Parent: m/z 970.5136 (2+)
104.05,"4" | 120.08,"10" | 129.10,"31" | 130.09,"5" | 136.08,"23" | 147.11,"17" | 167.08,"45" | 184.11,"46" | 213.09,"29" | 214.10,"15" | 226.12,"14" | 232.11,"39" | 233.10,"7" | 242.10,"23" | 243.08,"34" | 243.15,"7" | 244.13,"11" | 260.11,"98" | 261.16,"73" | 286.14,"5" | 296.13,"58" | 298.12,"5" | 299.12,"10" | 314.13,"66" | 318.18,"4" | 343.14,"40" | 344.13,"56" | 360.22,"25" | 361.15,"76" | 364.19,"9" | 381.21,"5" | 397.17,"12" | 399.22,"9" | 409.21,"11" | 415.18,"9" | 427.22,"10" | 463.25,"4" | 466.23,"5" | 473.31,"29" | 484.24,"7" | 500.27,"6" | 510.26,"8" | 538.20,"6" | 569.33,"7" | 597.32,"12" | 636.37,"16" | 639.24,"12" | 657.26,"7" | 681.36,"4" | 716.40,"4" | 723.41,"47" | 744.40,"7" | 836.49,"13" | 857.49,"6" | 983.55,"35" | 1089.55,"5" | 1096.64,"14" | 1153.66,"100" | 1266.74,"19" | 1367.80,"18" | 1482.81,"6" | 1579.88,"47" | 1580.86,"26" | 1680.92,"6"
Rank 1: QMTPDTIGLFISYLVNK - high
Formula: C89H142N20O26S; Theoretical neutral mass: 1939.0125 Da; Error: +0.1 ppm; Protein: Uncharacterized protein YtxK (ytxK, P37876); Position in protein: 96-112; Protein's organism: Bacillus subtilis; Precursor neutral mass: 1939.013 Da
Fragment matches: y1+ 147.11 | y2+ 261.16 | y3+ 360.22 | y4+ 473.31 | y5+ 636.37 | y6+ 723.41 | y7+ 836.49 | y8+ 983.55 | y9+ 1096.64 | y10+ 1153.66 | y11+ 1266.74 | y12+ 1367.80 | y13+ 1482.81 | y14+ 1579.88 | y15+ 1680.92 | b2+ 260.11 | b3+ 361.15 | y1-H2O+ 129.10 | y1-NH3+ 130.09 | y2-H2O+ 243.15 | y2-NH3+ 244.13 | b2-H2O+ 242.10 | b2-NH3+ 243.08 | b3-H2O+ 343.14 | b3-NH3+ 344.13 | b6-NH3+ 657.26 | a2+ 232.11 | int(PD) 213.09 | int(MT) 233.10 | int(TPD-H2O) 296.13 | int(TPD) 314.13 | int(GLF) 318.18 | int(ISY) 364.19 | int(TPDT) 415.18 | int(PDTI) 427.22 | int(PDTIG) 484.24 | int(PDTIGL) 597.32 | immonium M 104.05 | immonium F 120.08 | immonium Y 136.08

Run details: Sample species: Bacillus subtilis subsp. subtilis str. 168. Experimental condition: strain: 168. Proteolysis was carried out with trypsin. Tandem mass spectra were obtained on Q Exactive.